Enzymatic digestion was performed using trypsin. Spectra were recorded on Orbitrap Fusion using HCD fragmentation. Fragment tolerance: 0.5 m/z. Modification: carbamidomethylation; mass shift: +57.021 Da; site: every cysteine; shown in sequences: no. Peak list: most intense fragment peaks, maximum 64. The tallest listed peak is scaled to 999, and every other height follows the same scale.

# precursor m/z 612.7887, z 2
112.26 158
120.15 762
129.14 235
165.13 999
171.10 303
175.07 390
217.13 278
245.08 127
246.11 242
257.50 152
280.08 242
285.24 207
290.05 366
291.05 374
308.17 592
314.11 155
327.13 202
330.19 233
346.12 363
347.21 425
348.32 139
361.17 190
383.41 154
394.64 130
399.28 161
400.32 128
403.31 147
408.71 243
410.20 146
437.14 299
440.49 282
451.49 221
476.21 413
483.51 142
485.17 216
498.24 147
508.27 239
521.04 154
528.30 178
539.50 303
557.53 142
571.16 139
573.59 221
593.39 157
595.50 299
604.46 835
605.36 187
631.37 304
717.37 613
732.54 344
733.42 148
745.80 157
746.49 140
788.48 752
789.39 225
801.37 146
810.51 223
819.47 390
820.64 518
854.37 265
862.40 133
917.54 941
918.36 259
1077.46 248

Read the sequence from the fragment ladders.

Neutral precursor mass: 1223.563 Da, from m/z 612.7887 at charge 2+.

y series, C-terminal end first, starting from the mass of water plus a proton (19.018):
y1 175.07: +156.05 = R
y3 347.21: +172.14 = a mass that would fit A + T, or D + G
y4 476.21: +129.00 = E
y6 717.37: +241.16 = a mass that would fit K/Q + L/I
y7 788.48: +71.11 = A
y8 917.54: +129.06 = E
y9 1077.46: +159.92 = C(+57.02)
Last y -> MH+ (whole peptide): 147.11 = F

Here is the b series, read from the N-terminus and starting from a proton (1.007):
b2 308.17: +307.16 = a mass that would fit C(+57.02) + F, or C(+57.02) + M(+15.99)
b3 437.14: +128.97 = E
b4 508.27: +71.13 = A

Partial sequence: FCEA<241.16>E<172.14>R.

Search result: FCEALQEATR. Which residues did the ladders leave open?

- LQ: calculated 241.143, observed 241.16
- AT: calculated 172.085, observed 172.14
Its calculated mass is 1223.560 Da, and the precursor gives 1223.563.

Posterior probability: 0.99
Assignments: y1 (175.07) | y3 (347.21) | y4 (476.21) | y6 (717.37) | y7 (788.48) | y7²⁺ (394.64) | y8 (917.54) | y9 (1077.46) | y9²⁺ (539.50) | b2 (308.17) | b3 (437.14) | b4 (508.27) | y3-NH3 (330.19) | b2-H2O (290.05) | a2 (280.08) | y7 isotope (789.39) | y8 isotope (918.36)